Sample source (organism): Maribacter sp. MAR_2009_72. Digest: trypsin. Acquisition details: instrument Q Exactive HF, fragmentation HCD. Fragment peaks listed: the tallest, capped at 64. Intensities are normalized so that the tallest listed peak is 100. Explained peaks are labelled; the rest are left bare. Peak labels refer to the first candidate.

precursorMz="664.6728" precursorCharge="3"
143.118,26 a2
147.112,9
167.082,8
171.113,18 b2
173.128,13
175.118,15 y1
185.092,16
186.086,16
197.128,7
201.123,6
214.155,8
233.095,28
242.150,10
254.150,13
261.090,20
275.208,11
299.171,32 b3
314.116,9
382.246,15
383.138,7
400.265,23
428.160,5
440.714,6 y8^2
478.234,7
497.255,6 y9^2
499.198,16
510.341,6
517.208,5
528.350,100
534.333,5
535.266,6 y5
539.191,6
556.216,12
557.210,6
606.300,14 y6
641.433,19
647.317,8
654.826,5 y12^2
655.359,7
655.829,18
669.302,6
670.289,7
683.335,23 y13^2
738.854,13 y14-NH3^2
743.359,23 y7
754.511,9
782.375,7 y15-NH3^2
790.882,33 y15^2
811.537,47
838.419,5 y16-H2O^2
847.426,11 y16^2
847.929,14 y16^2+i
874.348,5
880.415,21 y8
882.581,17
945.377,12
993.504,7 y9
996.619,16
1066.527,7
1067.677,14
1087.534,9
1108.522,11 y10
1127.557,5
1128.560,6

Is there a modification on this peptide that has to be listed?
No modification to report.

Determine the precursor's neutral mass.
Take the m/z, subtract 1.00728, multiply what remains by 3, and you get 1990.997 Da.

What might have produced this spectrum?
GLQISQGTVDIHHAGTAMR
Confidence in the match: almost certain
Competing matches: none close
Likely interfering peptide: EMANAGLIPGVKK, 2+, precursor 664.37. Ions: y1 147.112, b2 261.090, y2 275.208, b5 517.208, y5 528.350, y6 641.433, y8 811.537, y9 882.581, y10 996.619